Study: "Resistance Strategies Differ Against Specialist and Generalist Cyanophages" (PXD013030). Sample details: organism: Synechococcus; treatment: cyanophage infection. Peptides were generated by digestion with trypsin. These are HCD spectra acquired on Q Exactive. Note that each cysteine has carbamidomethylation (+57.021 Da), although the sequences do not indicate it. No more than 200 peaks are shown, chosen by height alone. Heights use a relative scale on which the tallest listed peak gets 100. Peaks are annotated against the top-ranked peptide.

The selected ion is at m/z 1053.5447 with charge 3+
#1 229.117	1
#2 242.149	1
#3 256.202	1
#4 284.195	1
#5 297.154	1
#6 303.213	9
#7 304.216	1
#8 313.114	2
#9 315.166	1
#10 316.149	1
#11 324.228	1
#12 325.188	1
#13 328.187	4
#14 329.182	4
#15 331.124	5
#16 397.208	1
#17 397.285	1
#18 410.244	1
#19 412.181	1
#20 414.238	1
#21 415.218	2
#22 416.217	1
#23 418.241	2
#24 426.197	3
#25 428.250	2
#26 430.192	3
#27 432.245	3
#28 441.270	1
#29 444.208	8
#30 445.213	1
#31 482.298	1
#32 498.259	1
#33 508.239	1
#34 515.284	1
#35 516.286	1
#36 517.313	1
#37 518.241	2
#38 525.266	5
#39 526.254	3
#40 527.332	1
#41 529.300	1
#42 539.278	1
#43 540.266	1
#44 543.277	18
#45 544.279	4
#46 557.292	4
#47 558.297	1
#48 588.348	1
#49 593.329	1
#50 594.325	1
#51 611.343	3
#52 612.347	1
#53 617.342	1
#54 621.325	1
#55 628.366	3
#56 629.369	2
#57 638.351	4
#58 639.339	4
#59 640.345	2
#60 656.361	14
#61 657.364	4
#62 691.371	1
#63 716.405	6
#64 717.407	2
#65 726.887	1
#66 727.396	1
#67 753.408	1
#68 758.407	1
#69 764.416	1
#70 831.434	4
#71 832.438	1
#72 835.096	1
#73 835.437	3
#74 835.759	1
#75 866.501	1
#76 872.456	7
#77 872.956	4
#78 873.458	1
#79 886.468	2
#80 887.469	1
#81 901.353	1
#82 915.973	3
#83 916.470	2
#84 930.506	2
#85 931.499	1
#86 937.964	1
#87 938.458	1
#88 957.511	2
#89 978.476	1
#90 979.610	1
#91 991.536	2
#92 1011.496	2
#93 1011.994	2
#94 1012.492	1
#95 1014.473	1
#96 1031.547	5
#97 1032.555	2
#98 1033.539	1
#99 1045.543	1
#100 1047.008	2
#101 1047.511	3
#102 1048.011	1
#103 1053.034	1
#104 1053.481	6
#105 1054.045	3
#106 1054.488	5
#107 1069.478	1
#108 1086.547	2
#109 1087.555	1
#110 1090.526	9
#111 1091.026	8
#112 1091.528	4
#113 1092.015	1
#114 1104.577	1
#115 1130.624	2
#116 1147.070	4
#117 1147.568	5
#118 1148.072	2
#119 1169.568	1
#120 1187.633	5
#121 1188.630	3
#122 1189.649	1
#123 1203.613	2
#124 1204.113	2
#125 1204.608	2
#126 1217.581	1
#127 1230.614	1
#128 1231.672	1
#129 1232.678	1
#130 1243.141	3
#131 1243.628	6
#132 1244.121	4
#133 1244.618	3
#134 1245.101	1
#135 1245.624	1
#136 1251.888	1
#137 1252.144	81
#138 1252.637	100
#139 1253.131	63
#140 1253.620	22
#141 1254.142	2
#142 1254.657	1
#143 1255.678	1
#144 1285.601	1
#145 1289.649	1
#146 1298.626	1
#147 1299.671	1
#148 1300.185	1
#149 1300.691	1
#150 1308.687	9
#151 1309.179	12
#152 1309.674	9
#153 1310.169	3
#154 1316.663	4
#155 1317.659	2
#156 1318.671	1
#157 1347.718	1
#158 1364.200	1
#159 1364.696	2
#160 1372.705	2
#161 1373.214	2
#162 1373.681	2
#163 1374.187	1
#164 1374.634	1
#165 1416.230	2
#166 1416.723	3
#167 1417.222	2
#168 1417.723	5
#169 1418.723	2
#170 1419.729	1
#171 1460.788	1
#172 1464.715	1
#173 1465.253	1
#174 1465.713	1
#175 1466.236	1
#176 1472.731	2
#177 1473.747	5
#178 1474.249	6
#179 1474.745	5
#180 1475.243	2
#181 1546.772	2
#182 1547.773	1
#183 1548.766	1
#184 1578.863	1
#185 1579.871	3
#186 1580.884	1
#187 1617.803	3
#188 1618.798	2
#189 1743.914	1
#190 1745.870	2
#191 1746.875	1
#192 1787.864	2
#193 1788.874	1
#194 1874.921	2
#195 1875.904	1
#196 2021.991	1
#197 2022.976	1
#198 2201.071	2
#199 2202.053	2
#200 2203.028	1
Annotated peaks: 303.213 y2 +KR | 418.241 y3 +D | 517.313 y4 +V | 588.348 y5 +A | 716.405 y6 +Q | 831.434 y7 +D | 930.506 y8 +V | 1031.547 y9 +T | 1130.624 y10 +V | 1187.633 y11 +G | 594.325 y11++ | 1316.663 y12 +E | 1417.723 y13 +T | 1546.772 y14 +E | 1617.803 y15 +A | 1745.870 y16 +Q | 1874.921 y17 +E | 937.964 y17++ | 2021.991 y18 +F | 1011.496 y18++ | 1047.008 y19++ +A | 1090.526 y20++ +S | 1147.070 y21++ +L | 1203.613 y22++ +L | 1252.144 y23++ +P | 1308.687 y24++ +I | 1372.705 y25++ +Q | 1416.230 y26++ +S | 1473.747 y27++ +D | 328.187 b3 +VLD | 415.218 b4 +S | 543.277 b5 +Q | 656.361 b6 +I | 753.408 b7 +P | 866.501 b8 +L | 557.292 y10-NH3++ | 1299.671 y12-NH3 | 1243.141 y23-H2O++ | 1364.200 y25-NH3++ | 1464.715 y27-H2O++ | 397.208 b4-H2O | 525.266 b5-H2O | 526.254 b5-NH3 | 638.351 b6-H2O | 639.339 b6-NH3 | 515.284 a5 | 628.366 a6 | 229.117 int LD | 242.149 int QI | 313.114 int DSQ-H2O | 316.149 int LDS | 324.228 int IPL | 329.182 int SQI | 331.124 int DSQ | 414.238 int AVDK | 430.192 int QAET | 444.208 int LDSQ | 482.298 int PLLSA | 629.369 int PLLSAF | 304.216 y2 isotope | 416.217 b4 isotope | 445.213 int LDSQ isotope | 516.286 a5 isotope | 544.279 b5 isotope | 640.345 b6-NH3 isotope | 657.364 b6 isotope | 717.407 y6 isotope | 832.438 y7 isotope | 938.458 y17++ isotope | 1011.994 y18++ isotope | 1012.492 y18++ 2nd isotope | 1032.555 y9 isotope | 1047.511 y19++ isotope | 1048.011 y19++ 2nd isotope | 1091.026 y20++ isotope | 1091.528 y20++ 2nd isotope | 1147.568 y21++ isotope | 1148.072 y21++ 2nd isotope | 1188.630 y11 isotope | 1204.113 y22++ isotope | 1204.608 y22++ 2nd isotope | 1252.637 y23++ isotope | 1253.131 y23++ 2nd isotope | 1309.179 y24++ isotope | 1309.674 y24++ 2nd isotope | 1310.169 y24++ 3rd isotope | 1317.659 y12 isotope | 1318.671 y12 2nd isotope | 1364.696 y25-NH3++ isotope | 1373.214 y25++ isotope | 1416.723 y26++ isotope | 1417.222 y26++ 2nd isotope | 1418.723 y13 isotope | 1419.729 y13 2nd isotope | 1474.249 y27++ isotope | 1474.745 y27++ 2nd isotope | 1475.243 y27++ 3rd isotope | 1547.773 y14 isotope | 1548.766 y14 2nd isotope | 1618.798 y15 isotope | 1746.875 y16 isotope
Proposed sequence: VLDSQIPLLSAFEQAETEGVTVDQAVDKR
Match probability: 99%
Next best: none
Modified residues: none
Matched intensity: 76%
Backbone bonds with an ion: 26 of 28
Order taken from the database: V1-L2, K28-R29